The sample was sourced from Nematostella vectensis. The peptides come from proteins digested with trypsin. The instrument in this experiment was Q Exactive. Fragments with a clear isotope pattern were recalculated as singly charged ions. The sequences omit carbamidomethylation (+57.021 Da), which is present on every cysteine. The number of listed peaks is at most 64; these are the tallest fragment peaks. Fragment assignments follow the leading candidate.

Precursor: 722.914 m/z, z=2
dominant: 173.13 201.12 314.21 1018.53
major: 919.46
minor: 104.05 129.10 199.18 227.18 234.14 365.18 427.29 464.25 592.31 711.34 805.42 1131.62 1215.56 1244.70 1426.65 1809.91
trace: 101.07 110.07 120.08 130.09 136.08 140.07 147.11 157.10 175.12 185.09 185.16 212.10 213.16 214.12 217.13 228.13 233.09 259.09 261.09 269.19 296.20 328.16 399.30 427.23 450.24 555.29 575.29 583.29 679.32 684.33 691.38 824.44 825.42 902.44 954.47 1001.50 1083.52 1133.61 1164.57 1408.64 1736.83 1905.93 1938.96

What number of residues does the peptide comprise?
13 amino acid residues.

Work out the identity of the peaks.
[(101.07, "Q immonium"), (104.05, "M immonium"), (129.10, "y1-H2O+"), (130.09, "y1-NH3+"), (147.11, "y1+"), (173.13, "a2+"), (185.16, "internal VL-CO"), (199.18, "internal LI-CO"), (201.12, "b2+"), (213.16, "internal VL"), (214.12, "internal VN"), (227.18, "internal LI"), (228.13, "internal VQ"), (234.14, "y2+"), (296.20, "b3-H2O+"), (314.21, "b3+"), (328.16, "internal VNN"), (365.18, "y3+"), (399.30, "a4+"), (427.23, "internal VNNV"), (427.29, "b4+"), (464.25, "y4+"), (575.29, "y5-NH3+"), (592.31, "y5+"), (691.38, "y6+"), (805.42, "y7+"), (902.44, "y8-NH3+"), (919.46, "y8+"), (1001.50, "y9-NH3+"), (1018.53, "y9+"), (1131.62, "y10+"), (1244.70, "y11+")]

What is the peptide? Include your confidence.
TVLIVNNVQVMSK (confident)